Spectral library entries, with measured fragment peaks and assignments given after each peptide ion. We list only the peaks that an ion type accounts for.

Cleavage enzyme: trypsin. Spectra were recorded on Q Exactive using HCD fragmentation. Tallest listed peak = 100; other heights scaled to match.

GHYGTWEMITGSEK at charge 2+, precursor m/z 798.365
mz: 110.072; intensity: 6; annotation: H immonium
mz: 129.103; intensity: 6; annotation: y1-H2O
mz: 130.087; intensity: 4; annotation: y1-NH3
mz: 147.113; intensity: 8; annotation: y1
mz: 167.093; intensity: 18; annotation: a2
mz: 195.088; intensity: 100; annotation: b2
mz: 258.145; intensity: 3; annotation: y2-H2O
mz: 276.155; intensity: 3; annotation: y2
mz: 340.137; intensity: 5; annotation: b3-H2O
mz: 358.151; intensity: 28; annotation: b3
mz: 363.189; intensity: 3; annotation: y3
mz: 415.175; intensity: 5; annotation: b4
mz: 420.209; intensity: 9; annotation: y4
mz: 498.209; intensity: 3; annotation: b5-H2O
mz: 516.223; intensity: 4; annotation: b5
mz: 521.257; intensity: 18; annotation: y5
mz: 634.340; intensity: 8; annotation: y6
mz: 702.302; intensity: 3; annotation: b6
mz: 765.382; intensity: 10; annotation: y7
mz: 769.854; intensity: 5; annotation: y13++
mz: 789.354; intensity: 6; annotation: precursor-H2O++
mz: 831.341; intensity: 3; annotation: b7
mz: 876.411; intensity: 1; annotation: y8-H2O
mz: 894.425; intensity: 10; annotation: y8
mz: 962.377; intensity: 4; annotation: b8
mz: 1075.469; intensity: 4; annotation: b9
mz: 1080.505; intensity: 10; annotation: y9
mz: 1181.557; intensity: 6; annotation: y10
mz: 1220.562; intensity: 3; annotation: y11-H2O
mz: 1238.576; intensity: 28; annotation: y11
mz: 1383.627; intensity: 4; annotation: y12-H2O
mz: 1384.610; intensity: 2; annotation: y12-NH3
mz: 1401.638; intensity: 33; annotation: y12
Confidence: 99%

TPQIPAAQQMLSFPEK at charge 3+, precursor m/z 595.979
mz: 101.071; intensity: 55; annotation: Q immonium
mz: 104.053; intensity: 21; annotation: M immonium
mz: 120.081; intensity: 27; annotation: F immonium
mz: 129.102; intensity: 18; annotation: y1-H2O
mz: 130.087; intensity: 16; annotation: y1-NH3
mz: 147.113; intensity: 31; annotation: y1
mz: 199.108; intensity: 11; annotation: b2
mz: 258.146; intensity: 8; annotation: y2-H2O
mz: 327.168; intensity: 15; annotation: b3
mz: 339.202; intensity: 10; annotation: int. PQI
mz: 368.192; intensity: 13; annotation: int. PAAQ
mz: 373.210; intensity: 100; annotation: y3
mz: 412.257; intensity: 10; annotation: a4
mz: 440.250; intensity: 48; annotation: b4
mz: 496.254; intensity: 11; annotation: int. PAAQQ
mz: 520.279; intensity: 24; annotation: y4
mz: 545.272; intensity: 52; annotation: y9-H2O++
mz: 591.309; intensity: 21; annotation: b6-NH3
mz: 607.310; intensity: 40; annotation: y5
mz: 608.340; intensity: 59; annotation: b6
mz: 679.380; intensity: 29; annotation: b7
mz: 720.392; intensity: 48; annotation: y6
mz: 807.441; intensity: 14; annotation: b8
mz: 851.433; intensity: 37; annotation: y7
mz: 935.497; intensity: 13; annotation: b9
mz: 962.463; intensity: 9; annotation: y8-NH3
mz: 979.492; intensity: 15; annotation: y8
Confidence: 98%

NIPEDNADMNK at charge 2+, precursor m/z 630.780
mz: 129.103; intensity: 9; annotation: y1-H2O
mz: 130.086; intensity: 1; annotation: y1-NH3
mz: 147.113; intensity: 4; annotation: y1
mz: 199.108; intensity: 8; annotation: int. PE-CO
mz: 200.140; intensity: 100; annotation: a2
mz: 227.103; intensity: 11; annotation: int. PE
mz: 228.134; intensity: 14; annotation: b2
mz: 244.129; intensity: 3; annotation: y2-NH3
mz: 261.156; intensity: 5; annotation: y2
mz: 342.131; intensity: 5; annotation: int. PED
mz: 392.196; intensity: 7; annotation: y3
mz: 416.142; intensity: 1; annotation: int. DNAD
mz: 456.175; intensity: 3; annotation: int. PEDN
mz: 507.225; intensity: 6; annotation: y4
mz: 508.217; intensity: 4; annotation: y9-H2O++
mz: 508.707; intensity: 3; annotation: y9-NH3++
mz: 517.217; intensity: 52; annotation: y9++
mz: 527.211; intensity: 5; annotation: int. PEDNA
mz: 578.260; intensity: 4; annotation: y5
mz: 642.237; intensity: 15; annotation: int. PEDNAD
mz: 692.305; intensity: 8; annotation: y6
mz: 807.329; intensity: 18; annotation: y7
mz: 918.367; intensity: 1; annotation: y8-H2O
mz: 919.355; intensity: 2; annotation: y8-NH3
mz: 936.375; intensity: 15; annotation: y8
mz: 1015.414; intensity: 3; annotation: y9-H2O
mz: 1016.400; intensity: 6; annotation: y9-NH3
mz: 1033.427; intensity: 70; annotation: y9
Confidence: 99%

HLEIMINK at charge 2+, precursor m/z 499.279
mz: 104.053; intensity: 12; annotation: M immonium
mz: 110.072; intensity: 100; annotation: H immonium
mz: 129.103; intensity: 56; annotation: y1-H2O
mz: 130.087; intensity: 25; annotation: y1-NH3
mz: 147.113; intensity: 38; annotation: y1
mz: 223.156; intensity: 33; annotation: a2
mz: 228.135; intensity: 7; annotation: int. IN
mz: 243.133; intensity: 10; annotation: int. LE
mz: 244.130; intensity: 11; annotation: y2-NH3
mz: 251.151; intensity: 44; annotation: b2
mz: 261.156; intensity: 28; annotation: y2
mz: 356.219; intensity: 8; annotation: int. LEI
mz: 362.179; intensity: 30; annotation: b3-H2O
mz: 374.242; intensity: 8; annotation: y3
mz: 380.194; intensity: 16; annotation: b3
mz: 417.222; intensity: 12; annotation: b7-H2O++
mz: 493.279; intensity: 25; annotation: b4
mz: 596.324; intensity: 6; annotation: a5
mz: 624.317; intensity: 37; annotation: b5
mz: 737.398; intensity: 24; annotation: b6
mz: 747.410; intensity: 17; annotation: y6
mz: 860.499; intensity: 10; annotation: y7
Confidence: 99%